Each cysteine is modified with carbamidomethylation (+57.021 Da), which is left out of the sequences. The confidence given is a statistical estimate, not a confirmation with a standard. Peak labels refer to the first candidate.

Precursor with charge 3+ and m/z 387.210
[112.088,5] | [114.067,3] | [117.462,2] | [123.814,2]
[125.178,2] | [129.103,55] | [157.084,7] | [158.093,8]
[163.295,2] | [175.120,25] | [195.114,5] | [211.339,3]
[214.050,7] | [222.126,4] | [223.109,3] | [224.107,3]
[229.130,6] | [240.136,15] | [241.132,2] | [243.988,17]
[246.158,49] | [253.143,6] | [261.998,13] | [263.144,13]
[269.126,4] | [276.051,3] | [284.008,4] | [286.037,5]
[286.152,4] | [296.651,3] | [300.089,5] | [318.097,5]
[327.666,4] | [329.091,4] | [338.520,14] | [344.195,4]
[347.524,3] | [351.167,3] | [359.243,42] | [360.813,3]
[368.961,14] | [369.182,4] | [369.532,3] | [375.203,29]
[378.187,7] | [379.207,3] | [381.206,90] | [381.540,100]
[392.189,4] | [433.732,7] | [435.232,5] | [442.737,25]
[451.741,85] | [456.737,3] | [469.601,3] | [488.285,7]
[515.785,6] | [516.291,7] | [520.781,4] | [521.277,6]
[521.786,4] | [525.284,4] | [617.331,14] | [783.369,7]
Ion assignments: y1 +R = 175.120; y2 +A = 246.158; y3 +I = 359.243; y4 +E = 488.285; y5 +E = 617.331; y7^2+ +ER = 451.741; y8^2+ +K = 515.785; y8^3+ = 344.195; y1-NH3 = 158.093; y2-NH3 = 229.130; y7-H2O^2+ = 442.737; b2-H2O = 240.136; b3-H2O = 369.182; b4-H2O = 525.284; b4-H2O^2+ = 263.144; b5-H2O^2+ = 327.666; b6-H2O = 783.369; b6-H2O^2+ = 392.189; p-H2O^3+ = 381.206; int ER = 286.152; immonium R-NH3 = 112.088; p-H2O^3+ iso1 = 381.540; y8^2+ iso1 = 516.291
Putative peptide: EKEREEIAR
Confidence in the match: firm
Mods: none; Chemical formula: C47H82N16O18; Intensity explained: 65%; Backbone bonds with an ion: 7 of 8; Protein match: Nuclear receptor coactivator 5 (NCOA5, Q9HCD5)

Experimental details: The sample originates from Homo sapiens. The protease used was trypsin. Note that fragmentation was by HCD.